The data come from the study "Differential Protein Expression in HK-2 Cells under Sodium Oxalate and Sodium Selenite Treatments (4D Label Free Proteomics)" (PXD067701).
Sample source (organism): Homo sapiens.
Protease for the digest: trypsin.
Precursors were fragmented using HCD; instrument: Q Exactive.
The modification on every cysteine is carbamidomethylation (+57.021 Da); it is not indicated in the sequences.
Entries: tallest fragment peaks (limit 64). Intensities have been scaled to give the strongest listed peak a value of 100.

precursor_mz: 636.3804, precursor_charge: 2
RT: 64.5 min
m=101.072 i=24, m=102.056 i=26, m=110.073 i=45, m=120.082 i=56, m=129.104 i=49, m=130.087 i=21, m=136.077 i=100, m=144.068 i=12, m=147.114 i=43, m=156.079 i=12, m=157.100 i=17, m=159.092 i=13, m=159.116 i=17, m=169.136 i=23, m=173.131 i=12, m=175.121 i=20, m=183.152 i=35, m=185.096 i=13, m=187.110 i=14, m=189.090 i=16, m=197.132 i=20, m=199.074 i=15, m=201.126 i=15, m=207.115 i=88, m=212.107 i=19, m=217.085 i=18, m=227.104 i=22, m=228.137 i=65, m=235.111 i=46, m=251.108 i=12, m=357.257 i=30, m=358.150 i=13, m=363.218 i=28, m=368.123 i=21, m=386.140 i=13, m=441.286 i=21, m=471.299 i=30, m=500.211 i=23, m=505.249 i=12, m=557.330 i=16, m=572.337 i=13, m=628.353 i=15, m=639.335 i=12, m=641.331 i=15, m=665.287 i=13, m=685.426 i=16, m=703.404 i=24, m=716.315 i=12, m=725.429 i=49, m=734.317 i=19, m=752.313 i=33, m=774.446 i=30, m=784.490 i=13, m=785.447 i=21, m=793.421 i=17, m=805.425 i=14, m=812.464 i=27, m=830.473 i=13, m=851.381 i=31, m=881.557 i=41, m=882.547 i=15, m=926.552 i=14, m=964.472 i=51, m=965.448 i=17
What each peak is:
y(1) +K	147.114
y(4) +PNL	471.299
y(5) +T	572.337
y(6) +L	685.426
y(7) +V	784.490
y(8) +P	881.557
y(8)++	441.286
b(2) +IN	228.137
y(1)-H2O	129.104
y(1)-NH3	130.087
imm Y	136.077
Proposed peptides:
  INYPVLTPNLK (prob. 99%)
Modified residues: none
Calculated mass: 1270.7285 Da
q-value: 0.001
Precursor neutral mass: 1270.746 Da
Order not shown by the fragments: I1-N2, P8-L10